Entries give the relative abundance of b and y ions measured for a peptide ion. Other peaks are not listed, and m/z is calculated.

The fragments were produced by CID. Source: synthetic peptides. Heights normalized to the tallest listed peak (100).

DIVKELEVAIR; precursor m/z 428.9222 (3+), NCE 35
• 229.118[13] b2
• 229.658[6] y4^2+
• 288.203[5] y2
• 294.179[1] y5^2+
• 328.187[2] b3
• 350.721[12] y6^2+
• 359.240[13] y3
• 414.229[10] b7^2+
• 415.243[2] y7^2+
• 458.309[11] y4
• 463.763[7] b8^2+
• 479.290[6] y8^2+
• 499.282[4] b9^2+
• 528.824[100] y9^2+
• 585.324[1] b5
• 587.351[2] y5
• 698.408[2] b6
• 827.451[7] b7

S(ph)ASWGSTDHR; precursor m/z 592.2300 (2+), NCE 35
• 175.119[6] y1
• 239.043[6] b2
• 308.146[3] y5^2+
• 312.178[89] y2
• 326.075[11] b3
• 336.657[3] y6^2+
• 427.205[7] y3
• 429.696[35] y7^2+
• 473.212[100] y8^2+
• 505.174[8] b9^2+
• 508.731[69] y9^2+
• 512.154[9] b4
• 528.253[29] y4
• 569.176[5] b5
• 615.284[24] y5
• 656.208[2] b6
• 672.306[78] y6
• 757.255[5] b7
• 858.385[36] y7
• 872.282[8] b8
• 945.417[4] y8
• 1009.341[5] b9

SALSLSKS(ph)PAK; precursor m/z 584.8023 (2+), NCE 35
• 218.150[3] y2
• 272.160[16] b3
• 305.652[4] y5^2+
• 315.203[70] y3
• 344.205[2] b7^2+
• 349.168[7] y6^2+
• 359.193[20] b4
• 405.710[5] y7^2+
• 449.226[43] y8^2+
• 472.277[20] b5
• 476.231[3] b9^2+
• 482.201[27] y4
• 505.768[100] y9^2+
• 511.750[11] b10^2+
• 541.286[29] y10^2+
• 559.309[24] b6
• 610.296[19] y5
• 687.404[37] b7
• 697.328[85] y6
• 810.412[38] y7
• 854.402[13] b8
• 897.444[53] y8
• 951.455[1] b9
• 1010.528[7] y9
• 1022.492[30] b10

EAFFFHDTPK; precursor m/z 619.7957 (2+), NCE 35
• 244.166[12] y2
• 345.213[25] y3
• 348.155[12] b3
• 446.222[12] y7^2+
• 460.240[19] y4
• 519.756[100] y8^2+
• 555.274[25] y9^2+
• 597.299[50] y5
• 744.367[69] y6
• 779.351[12] b6
• 891.436[56] y7
• 894.378[25] b7
• 995.426[19] b8
• 1038.504[19] y8

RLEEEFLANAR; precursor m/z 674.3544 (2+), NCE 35
• 246.156[6] y2
• 270.192[10] b2
• 360.199[5] y3
• 399.235[32] b3
• 402.698[2] b6^2+
• 431.236[13] y4
• 459.240[5] b7^2+
• 475.241[1] y8^2+
• 494.759[6] b8^2+
• 528.278[48] b4
• 539.762[1] y9^2+
• 544.320[17] y5
• 551.780[2] b9^2+
• 587.299[16] b10^2+
• 596.304[2] y10^2+
• 657.320[100] b5
• 691.389[69] y6
• 804.389[46] b6
• 820.431[67] y7
• 917.473[62] b7
• 949.474[70] y8
• 988.510[60] b8
• 1078.516[32] y9
• 1102.553[38] b9
• 1173.590[40] b10
• 1191.600[56] y10

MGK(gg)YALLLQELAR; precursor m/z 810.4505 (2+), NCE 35
• 246.156[5] y2
• 359.240[11] y3
• 431.207[39] b3
• 478.300[1] y8^2+
• 488.283[26] y4
• 594.270[40] b4
• 595.351[12] y10^2+
• 616.341[67] y5
• 665.308[40] b5
• 687.876[2] b11^2+
• 716.420[39] y11^2+
• 729.425[100] y6
• 744.930[10] y12^2+
• 778.392[51] b6
• 842.509[91] y7
• 891.476[60] b7
• 955.594[68] y8
• 1004.560[41] b8
• 1026.631[79] y9
• 1132.618[14] b9
• 1189.694[63] y10
• 1261.661[7] b10
• 1374.745[10] b11
• 1445.782[7] b12

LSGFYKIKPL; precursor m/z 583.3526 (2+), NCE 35
• 201.123[7] b2
• 229.155[100] y2
• 258.145[3] b3
• 348.689[1] b6^2+
• 357.250[20] y3
• 381.250[3] y6^2+
• 405.213[7] b4
• 454.784[5] y7^2+
• 469.279[4] b8^2+
• 470.334[13] y4
• 483.295[34] y8^2+
• 517.805[13] b9^2+
• 526.811[33] y9^2+
• 568.277[13] b5
• 598.429[16] y5
• 696.372[17] b6
• 761.492[34] y6
• 809.456[63] b7
• 908.560[4] y7
• 937.551[73] b8
• 965.582[17] y8
• 1034.603[3] b9
• 1052.614[6] y9

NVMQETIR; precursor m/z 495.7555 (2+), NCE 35
• 175.119[4] y1
• 214.119[23] b2
• 288.203[3] y2
• 345.159[7] b3
• 389.251[10] y3
• 438.734[5] y7^2+
• 473.218[4] b4
• 518.293[7] y4
• 602.260[3] b5
• 646.352[20] y5
• 703.308[1] b6
• 777.392[100] y6
• 816.392[6] b7

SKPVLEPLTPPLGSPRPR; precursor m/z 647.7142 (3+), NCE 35
• 216.134[3] b2
• 440.262[2] y8^2+
• 488.788[6] y9^2+
• 525.340[2] b5
• 539.312[2] y10^2+
• 636.882[2] b12^2+
• 654.382[1] b6
• 708.909[11] b14^2+
• 765.444[13] y14^2+
• 814.978[3] y15^2+
• 863.504[100] y16^2+
• 864.519[31] b8

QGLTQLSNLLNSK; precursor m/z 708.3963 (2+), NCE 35
• 234.145[7] y2
• 299.171[10] b3
• 348.188[31] y3
• 400.219[3] b4
• 461.272[24] y4
• 528.278[3] b5
• 559.314[7] y10^2+
• 574.356[14] y5
• 641.362[7] b6
• 688.399[28] y6
• 775.431[100] y7
• 888.515[66] y8
• 955.521[3] b9
• 1016.573[28] y9
• 1068.605[10] b10
• 1117.621[31] y10
• 1182.648[7] b11
• 1230.705[3] y11

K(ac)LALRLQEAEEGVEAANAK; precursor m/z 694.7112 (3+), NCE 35
• 218.150[3] y2
• 284.197[6] b2
• 332.193[21] y3
• 351.693[1] y7^2+
• 355.234[8] b3
• 369.255[2] b6^2+
• 403.230[24] y4
• 433.285[6] b7^2+
• 444.725[4] y9^2+
• 468.318[5] b4
• 474.267[39] y5
• 497.806[17] b8^2+
• 509.246[3] y10^2+
• 533.324[32] b9^2+
• 544.765[3] y11^2+
• 597.846[72] b10^2+
• 603.310[69] y6
• 609.286[2] y12^2+
• 624.419[5] b5
• 662.367[100] b11^2+
• 673.315[5] y13^2+
• 702.378[18] y7
• 737.503[6] b6
• 740.412[55] b13^2+
• 759.400[79] y8
• 804.933[50] b14^2+
• 807.908[4] y15^2+
• 840.452[50] b15^2+
• 864.450[10] y16^2+
• 865.562[18] b7
• 875.970[68] b16^2+
• 888.442[37] y9
• 899.968[37] y17^2+
• 932.992[18] b17^2+
• 956.510[2] y18^2+
• 968.510[15] b18^2+
• 994.604[16] b8
• 1017.485[16] y10
• 1065.641[16] b9
• 1088.522[7] y11
• 1194.684[9] b10
• 1217.564[4] y12
• 1323.727[1] b11
• 1380.748[2] b12

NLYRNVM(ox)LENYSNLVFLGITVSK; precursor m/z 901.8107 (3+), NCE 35
• 333.213[4] y3
• 391.198[1] b3
• 434.261[16] y4
• 454.226[2] b7^2+
• 482.297[2] y9^2+
• 510.768[3] b8^2+
• 547.299[10] b4
• 575.290[3] b9^2+
• 604.366[37] y6
• 632.311[9] b10^2+
• 639.377[5] y12^2+
• 661.342[2] b5
• 713.843[15] b11^2+
• 717.451[18] y7
• 720.909[3] y13^2+
• 757.359[17] b12^2+
• 760.410[6] b6
• 777.930[6] y14^2+
• 814.380[11] b13^2+
• 842.451[8] y15^2+
• 864.519[68] y8
• 870.922[100] b14^2+
• 907.445[3] b7
• 920.457[25] b15^2+
• 963.587[44] y9
• 972.511[3] y17^2+
• 993.991[12] b16^2+
• 1020.530[4] b8
• 1022.045[4] y18^2+
• 1050.533[59] b17^2+
• 1076.671[8] y10
• 1079.067[10] y19^2+
• 1135.586[44] b19^2+
• 1149.572[6] b9
• 1157.117[5] y20^2+
• 1186.109[23] b20^2+
• 1190.714[10] y11
• 1235.644[10] b21^2+
• 1238.649[5] y21^2+
• 1263.615[3] b10
• 1277.746[14] y12
• 1279.160[15] b22^2+
• 1426.678[2] b11
• 1440.810[2] y13
• 1554.853[2] y14
• 1627.753[2] b13

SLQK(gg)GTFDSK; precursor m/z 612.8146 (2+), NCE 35
• 201.123[8] b2
• 234.145[37] y2
• 327.658[2] y6^2+
• 329.182[7] b3
• 349.172[14] y3
• 438.732[2] b7^2+
• 448.727[2] y7^2+
• 496.240[25] y4
• 512.757[69] y8^2+
• 539.762[3] b9^2+
• 569.299[13] y9^2+
• 571.320[39] b4
• 597.288[18] y5
• 628.341[5] b5
• 654.309[100] y6
• 729.389[12] b6
• 876.457[12] b7
• 896.447[59] y7
• 991.484[43] b8
• 1024.506[16] y8
• 1078.516[10] b9

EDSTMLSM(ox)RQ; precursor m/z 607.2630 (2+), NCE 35
• 245.077[3] b2
• 303.178[14] y2
• 332.109[1] b3
• 391.188[3] y6^2+
• 433.157[4] b4
• 441.712[6] y7^2+
• 450.213[20] y3
• 485.228[9] y8^2+
• 534.228[9] b9^2+
• 537.245[100] y4
• 542.742[3] y9^2+
• 564.197[13] b5
• 650.329[67] y5
• 677.281[13] b6
• 764.313[5] b7
• 781.370[26] y6
• 882.417[5] y7
• 911.349[3] b8
• 969.449[7] y8
• 1067.450[12] b9